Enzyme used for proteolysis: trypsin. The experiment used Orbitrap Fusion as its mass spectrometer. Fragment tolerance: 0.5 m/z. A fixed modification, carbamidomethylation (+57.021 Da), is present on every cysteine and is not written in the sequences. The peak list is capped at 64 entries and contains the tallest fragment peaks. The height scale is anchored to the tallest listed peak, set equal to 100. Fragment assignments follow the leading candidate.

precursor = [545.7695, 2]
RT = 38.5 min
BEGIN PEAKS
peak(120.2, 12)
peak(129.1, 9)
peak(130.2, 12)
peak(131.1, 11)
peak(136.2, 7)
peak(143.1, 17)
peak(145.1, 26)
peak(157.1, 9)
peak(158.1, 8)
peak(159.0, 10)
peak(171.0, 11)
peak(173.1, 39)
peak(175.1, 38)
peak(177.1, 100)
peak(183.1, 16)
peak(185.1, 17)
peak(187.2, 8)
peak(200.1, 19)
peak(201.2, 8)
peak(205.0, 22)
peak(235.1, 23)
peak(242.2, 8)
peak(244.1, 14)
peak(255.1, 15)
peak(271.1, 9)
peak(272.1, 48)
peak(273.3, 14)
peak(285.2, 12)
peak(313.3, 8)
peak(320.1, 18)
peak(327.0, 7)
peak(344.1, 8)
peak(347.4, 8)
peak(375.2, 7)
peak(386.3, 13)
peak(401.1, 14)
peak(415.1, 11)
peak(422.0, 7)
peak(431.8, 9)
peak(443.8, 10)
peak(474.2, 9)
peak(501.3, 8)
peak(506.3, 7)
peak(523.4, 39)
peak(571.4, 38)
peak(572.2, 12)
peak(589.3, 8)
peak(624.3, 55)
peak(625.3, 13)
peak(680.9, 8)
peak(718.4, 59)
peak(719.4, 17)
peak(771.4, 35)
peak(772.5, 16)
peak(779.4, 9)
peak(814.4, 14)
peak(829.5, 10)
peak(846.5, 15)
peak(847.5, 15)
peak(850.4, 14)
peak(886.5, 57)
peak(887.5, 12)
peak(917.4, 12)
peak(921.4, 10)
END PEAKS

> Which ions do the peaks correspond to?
[(177.1, "a2"), (886.5, "y7"), (624.3, "y5"), (523.4, "y4"), (175.1, "y1"), (771.4, "y6"), (205.0, "b2"), (320.1, "b3"), (772.5, "y6 iso1"), (625.3, "y5 iso1"), (386.3, "y6 2+"), (285.2, "y2-H2O"), (887.5, "y7 iso1"), (120.2, "Imm-F"), (443.8, "y7 2+"), (157.1, "y1-H2O"), (506.3, "y4-NH3"), (136.2, "Imm-Y")]

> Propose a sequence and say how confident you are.
GFDFTGYKR (confidence 99%)

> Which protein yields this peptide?
protein-glutamate O-methyltransferase (MSMEI_5400, I7GED7), residues 57 to 65; number of other genes with the same peptide: 1.

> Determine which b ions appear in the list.
b2 and b3.

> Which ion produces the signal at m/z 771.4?
m/z 771.4 is labelled y6, which refers to the last 6 residues (FTGYKR), charge 1+.

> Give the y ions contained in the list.
y1, y4, y5, y6 and y7.